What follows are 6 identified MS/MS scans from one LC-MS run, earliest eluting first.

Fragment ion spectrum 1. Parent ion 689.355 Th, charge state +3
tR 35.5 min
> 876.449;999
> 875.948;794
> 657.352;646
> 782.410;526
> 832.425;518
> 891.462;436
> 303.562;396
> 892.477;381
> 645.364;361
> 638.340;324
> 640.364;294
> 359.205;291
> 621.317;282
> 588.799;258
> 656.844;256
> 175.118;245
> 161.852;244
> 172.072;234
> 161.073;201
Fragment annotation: 876.449 y17++ isotope | 875.948 y17++ | 832.425 y16++ | 638.340 y12++ | 359.205 y6++ | 588.799 y11++ | 175.118 y1+
Best hit: VSQSTSSLVDASVSTTSRPR at M+1 (confidence 0.90)
Matched intensity: 45% | Protein's organism: Bos taurus | Precursor neutral mass: 2065.043 Da (M+1 peak)

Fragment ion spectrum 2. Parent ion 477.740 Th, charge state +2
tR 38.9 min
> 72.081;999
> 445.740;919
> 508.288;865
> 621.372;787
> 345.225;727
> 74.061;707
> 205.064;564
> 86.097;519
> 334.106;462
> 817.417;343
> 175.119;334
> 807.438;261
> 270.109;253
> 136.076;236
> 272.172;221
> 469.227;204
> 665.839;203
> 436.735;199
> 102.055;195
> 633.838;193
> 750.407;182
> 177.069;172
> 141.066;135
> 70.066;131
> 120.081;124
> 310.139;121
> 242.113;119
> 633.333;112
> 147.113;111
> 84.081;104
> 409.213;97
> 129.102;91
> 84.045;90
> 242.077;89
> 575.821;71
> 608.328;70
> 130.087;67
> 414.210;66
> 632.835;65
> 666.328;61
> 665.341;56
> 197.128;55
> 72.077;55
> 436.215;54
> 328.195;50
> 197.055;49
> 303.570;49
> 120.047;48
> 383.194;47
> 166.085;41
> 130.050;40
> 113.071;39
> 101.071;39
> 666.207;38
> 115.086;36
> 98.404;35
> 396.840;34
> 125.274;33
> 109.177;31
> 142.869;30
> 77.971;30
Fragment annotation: 445.740 p-CH4SO++ | 508.288 y4+ | 621.372 y5+ | 345.225 y3+ | 205.064 b2+ | 86.097 imm L/I | 334.106 b3+ | 175.119 y1+ | 807.438 y7+ | 270.109 b3-CH4SO+ | 136.076 imm Y | 469.227 p-NH3++ | 102.055 imm E | 177.069 a2+ | 141.066 b2-CH4SO+ | 84.045 imm E-H2O | 328.195 y3-NH3+ | 120.047 a1+ | 383.194 b4-CH4SO+
Best hit: M(+15.99)GELYGLR (confidence 0.99)
Matched intensity: 57% | Precursor neutral mass: 953.465 Da | Cleavage: one end was not made by the enzyme

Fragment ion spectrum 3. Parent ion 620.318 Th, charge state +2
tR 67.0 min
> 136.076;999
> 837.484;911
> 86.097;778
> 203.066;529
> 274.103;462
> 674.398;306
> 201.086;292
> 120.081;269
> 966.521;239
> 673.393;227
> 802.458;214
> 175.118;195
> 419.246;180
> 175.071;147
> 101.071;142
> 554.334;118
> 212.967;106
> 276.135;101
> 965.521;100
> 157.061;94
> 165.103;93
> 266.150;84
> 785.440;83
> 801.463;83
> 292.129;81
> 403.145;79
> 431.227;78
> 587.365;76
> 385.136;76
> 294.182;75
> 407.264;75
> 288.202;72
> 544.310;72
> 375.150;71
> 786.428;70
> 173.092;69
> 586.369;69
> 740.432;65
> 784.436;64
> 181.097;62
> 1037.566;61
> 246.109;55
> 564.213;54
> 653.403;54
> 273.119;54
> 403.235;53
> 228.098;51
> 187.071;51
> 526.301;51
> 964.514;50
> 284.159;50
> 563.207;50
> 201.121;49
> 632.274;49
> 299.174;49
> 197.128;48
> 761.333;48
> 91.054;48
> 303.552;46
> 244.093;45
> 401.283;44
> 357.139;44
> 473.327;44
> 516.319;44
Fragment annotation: 837.484 y7+ | 86.097 imm L/I | 203.066 b2+ | 274.103 b3+ | 201.086 internal AE | 120.081 imm F | 966.521 y8+ | 419.246 y7++ | 175.071 a2+ | 554.334 y4+ | 266.150 internal PSV-H2O | 403.145 b4+ | 431.227 internal PSVF | 385.136 b4-H2O+ | 294.182 y2+ | 407.264 y3+ | 544.310 internal PSVFL | 375.150 a4+ | 173.092 internal AE-CO | 740.432 y6+ | 1037.566 y9+ | 246.109 a3+ | 653.403 y5+ | 187.071 internal DA | 284.159 internal PSV
Best hit: SDAEPSVFLFK (confidence 0.99)
Matched intensity: 54% | Protein's organism: Bos taurus | Precursor neutral mass: 1238.621 Da

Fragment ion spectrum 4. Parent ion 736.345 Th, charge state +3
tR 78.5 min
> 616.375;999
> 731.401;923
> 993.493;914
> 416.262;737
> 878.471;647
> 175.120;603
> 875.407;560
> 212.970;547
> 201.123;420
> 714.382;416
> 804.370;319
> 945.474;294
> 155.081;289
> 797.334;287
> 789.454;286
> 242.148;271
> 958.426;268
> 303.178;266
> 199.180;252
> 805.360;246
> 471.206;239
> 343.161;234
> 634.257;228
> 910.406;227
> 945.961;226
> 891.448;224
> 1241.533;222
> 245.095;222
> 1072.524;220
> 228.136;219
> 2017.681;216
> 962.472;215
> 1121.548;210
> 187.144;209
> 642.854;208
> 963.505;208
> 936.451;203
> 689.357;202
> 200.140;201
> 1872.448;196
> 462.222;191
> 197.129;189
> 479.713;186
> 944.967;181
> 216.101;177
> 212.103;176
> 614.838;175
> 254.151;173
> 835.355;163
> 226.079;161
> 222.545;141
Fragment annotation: 616.375 y5+ | 731.401 y6+ | 993.493 y8+ | 416.262 y3+ | 878.471 y7+ | 175.120 y1+ | 201.123 internal LS | 714.382 y6-NH3+ | 155.081 b2+ | 797.334 b7+ | 242.148 internal LQ | 303.178 y2+ | 471.206 b5+ | 634.257 b6+ | 910.406 b8+ | 1121.548 y9+ | 212.103 b3+
Best hit: GPGMQYYLSSQDFDSLLQR at M+2 (confidence 0.90) or GPGMQYYLSSQ(+0.98)DFDSLLQR at M+1 (confidence 0.10)
Deamidation and a 13C precursor both add about 1 Da.
Matched intensity: 50% | Protein's organism: Bos taurus | Precursor neutral mass: 2206.013 Da (M+2 peak)

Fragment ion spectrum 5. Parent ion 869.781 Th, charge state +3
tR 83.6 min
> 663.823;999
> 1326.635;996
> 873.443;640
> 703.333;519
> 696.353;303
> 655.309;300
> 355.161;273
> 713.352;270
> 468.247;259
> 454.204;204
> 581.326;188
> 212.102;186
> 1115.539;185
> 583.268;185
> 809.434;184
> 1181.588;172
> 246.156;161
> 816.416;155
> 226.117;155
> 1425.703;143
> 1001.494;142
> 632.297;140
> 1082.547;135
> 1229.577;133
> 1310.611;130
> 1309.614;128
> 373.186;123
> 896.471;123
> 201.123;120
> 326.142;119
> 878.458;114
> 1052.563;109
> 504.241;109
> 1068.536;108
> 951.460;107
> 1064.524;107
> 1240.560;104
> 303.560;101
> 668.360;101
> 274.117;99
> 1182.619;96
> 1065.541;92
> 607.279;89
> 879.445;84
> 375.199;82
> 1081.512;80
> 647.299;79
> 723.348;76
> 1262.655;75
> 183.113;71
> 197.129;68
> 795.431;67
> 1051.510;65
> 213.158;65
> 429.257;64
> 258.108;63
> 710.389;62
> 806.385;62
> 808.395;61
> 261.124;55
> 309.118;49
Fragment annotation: 663.823 y12++ | 1326.635 y12+ | 873.443 y8+ | 703.333 y6+ | 696.353 b6+ | 655.309 y12-NH3++ | 355.161 internal PQE | 713.352 y13++ | 454.204 internal PNNQ | 581.326 internal PQELL | 212.102 internal PN | 1115.539 y10+ | 583.268 b5+ | 809.434 b7+ | 246.156 y2+ | 816.416 y7+ | 226.117 internal PQ | 1425.703 y13+ | 1001.494 y9+ | 632.297 y5+ | 1082.547 b9+ | 1229.577 y11+ | 1310.611 y12-NH3+ isotope | 1309.614 y12-NH3+ | 373.186 internal SWV | 896.471 b8+ | 201.123 a2+ | 326.142 internal PNN | 878.458 b8-H2O+ | 504.241 y4+ | 1068.536 y19-NH3++ | 1064.524 b9-H2O+ | 668.360 a6+ | 274.117 internal SW | 879.445 b8-NH3+ | 375.199 y3+ | 1262.655 b11-H2O+ | 197.129 internal VP | 258.108 internal QE
Best hit: LDPQELLSWVVPNNQGIAQEEAR at M+1 (confidence 0.99)
Matched intensity: 81% | Protein's organism: Bos taurus | Precursor neutral mass: 2606.321 Da (M+1 peak)

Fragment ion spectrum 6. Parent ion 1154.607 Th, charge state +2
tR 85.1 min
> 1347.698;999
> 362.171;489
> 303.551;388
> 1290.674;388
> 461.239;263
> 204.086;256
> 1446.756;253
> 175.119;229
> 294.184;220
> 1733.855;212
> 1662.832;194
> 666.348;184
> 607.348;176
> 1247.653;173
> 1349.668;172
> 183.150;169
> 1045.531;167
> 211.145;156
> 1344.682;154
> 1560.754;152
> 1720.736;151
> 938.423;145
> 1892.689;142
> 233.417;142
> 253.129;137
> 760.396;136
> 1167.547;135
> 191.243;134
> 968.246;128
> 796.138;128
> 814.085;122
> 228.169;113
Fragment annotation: 1347.698 y12+ | 362.171 b3+ | 1290.674 y11+ | 461.239 b4+ | 1446.756 y13+ | 294.184 y2+ | 1733.855 y16+ | 1662.832 y15+ | 607.348 y5+ | 760.396 b7+
Best hit: FDVVLADTVGPC(+71.04)GELLAEIFK at M+1 (confidence 0.99)
Matched intensity: 48% | Protein's organism: Bos taurus | Precursor neutral mass: 2307.199 Da (M+1 peak)

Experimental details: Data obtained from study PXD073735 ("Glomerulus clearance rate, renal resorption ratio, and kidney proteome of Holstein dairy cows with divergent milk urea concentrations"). Taxonomy: Bos taurus. Recorded for this sample: strain: German Holstein; material: kidney cortex and medulla; medium: total mixed ration, 15% crude protein. Proteins were proteolysed with trypsin. The experiment used Q Exactive HF as its mass spectrometer.